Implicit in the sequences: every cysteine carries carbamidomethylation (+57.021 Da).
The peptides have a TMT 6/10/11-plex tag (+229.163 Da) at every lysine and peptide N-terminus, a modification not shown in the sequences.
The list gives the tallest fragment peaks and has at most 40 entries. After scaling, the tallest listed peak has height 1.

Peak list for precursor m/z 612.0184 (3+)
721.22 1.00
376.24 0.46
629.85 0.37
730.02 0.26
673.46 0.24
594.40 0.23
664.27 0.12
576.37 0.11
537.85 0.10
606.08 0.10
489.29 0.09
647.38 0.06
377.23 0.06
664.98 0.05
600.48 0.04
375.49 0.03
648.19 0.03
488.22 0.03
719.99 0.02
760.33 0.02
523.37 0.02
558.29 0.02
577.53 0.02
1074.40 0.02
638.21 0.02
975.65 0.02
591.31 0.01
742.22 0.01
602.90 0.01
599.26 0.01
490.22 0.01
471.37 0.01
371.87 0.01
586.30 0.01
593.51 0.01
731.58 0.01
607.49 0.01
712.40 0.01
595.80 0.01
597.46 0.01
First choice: VSSPMDEVLASLK
Confidence: confident
Molecular formula: C75[13C]8H142N16[15N]2O25S
Precursor error: +0.6 ppm
Cleavages seen: 7 of 12
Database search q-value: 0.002
Precursor neutral mass: 1833.033 Da
Peaks accounted for: 376.24 [y1] | 489.29 [y2] | 576.37 [y3] | 647.38 [y4] | 760.33 [y5] | 600.48 [b4] | 488.22 [b7^2] | 537.85 [b8^2] | 594.40 [b9^2] | 629.85 [b10^2] | 673.46 [b11^2] | 730.02 [b12^2] | 664.27 [b11-H2O^2] | 721.22 [b12-H2O^2] | 606.08 [precursor-H2O^3] | 377.23 [y1 M+1] | 490.22 [y2 M+1] | 577.53 [y3 M+1] | 648.19 [y4 M+1]

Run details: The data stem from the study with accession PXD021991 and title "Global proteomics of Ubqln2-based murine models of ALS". The study's record names Homo sapiens and Mus musculus. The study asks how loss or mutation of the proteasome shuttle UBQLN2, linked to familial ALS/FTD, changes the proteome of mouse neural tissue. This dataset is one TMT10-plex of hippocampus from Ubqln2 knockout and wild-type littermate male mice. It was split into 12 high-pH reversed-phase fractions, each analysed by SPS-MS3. Experimental condition: material: hippocampus; tmt channels: Ubqln2 knockout and wild type littermates mixed; method: TMT10-plex SPS-MS3, Orbitrap Fusion; fraction: 2. The proteins had been digested by trypsin. Method used for fragmentation: CID. Expect fragment mass errors of up to 0.5 m/z.